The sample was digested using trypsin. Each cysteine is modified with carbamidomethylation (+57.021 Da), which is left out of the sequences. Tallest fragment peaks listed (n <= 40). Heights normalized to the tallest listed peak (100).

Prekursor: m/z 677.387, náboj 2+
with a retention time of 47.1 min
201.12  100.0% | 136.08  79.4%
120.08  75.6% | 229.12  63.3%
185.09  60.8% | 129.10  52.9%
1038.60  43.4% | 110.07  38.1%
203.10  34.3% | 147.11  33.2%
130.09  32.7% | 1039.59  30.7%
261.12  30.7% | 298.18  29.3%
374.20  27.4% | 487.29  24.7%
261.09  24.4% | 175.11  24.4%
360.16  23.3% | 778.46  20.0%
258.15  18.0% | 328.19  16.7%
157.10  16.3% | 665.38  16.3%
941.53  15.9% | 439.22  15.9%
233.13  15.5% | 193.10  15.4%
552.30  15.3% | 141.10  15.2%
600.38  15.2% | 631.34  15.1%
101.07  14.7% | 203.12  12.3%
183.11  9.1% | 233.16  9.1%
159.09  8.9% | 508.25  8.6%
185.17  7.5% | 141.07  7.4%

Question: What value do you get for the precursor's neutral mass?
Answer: By the relation M = (m/z − 1.00728) × 2, M is 1352.759 Da.

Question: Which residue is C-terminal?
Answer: Lysine, K.

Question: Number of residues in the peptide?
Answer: It has 11 residues.

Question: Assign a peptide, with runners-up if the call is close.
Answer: TTLPYLLLYEK (99%)

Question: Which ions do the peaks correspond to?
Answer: [(136.08, "imm(Y)"), (185.09, "b2-H2O"), (129.10, "y1-H2O"), (1038.60, "y8"), (203.10, "b2"), (147.11, "y1"), (130.09, "y1-NH3"), (298.18, "b3-H2O"), (374.20, "internal-LPY"), (487.29, "internal-LPYL"), (175.11, "a2"), (778.46, "y6"), (258.15, "y2-H2O"), (665.38, "y5"), (941.53, "y7"), (439.22, "y3"), (552.30, "y4"), (600.38, "internal-PYLLL")]

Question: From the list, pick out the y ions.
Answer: y1, y3, y4, y5, y6, y7 and y8.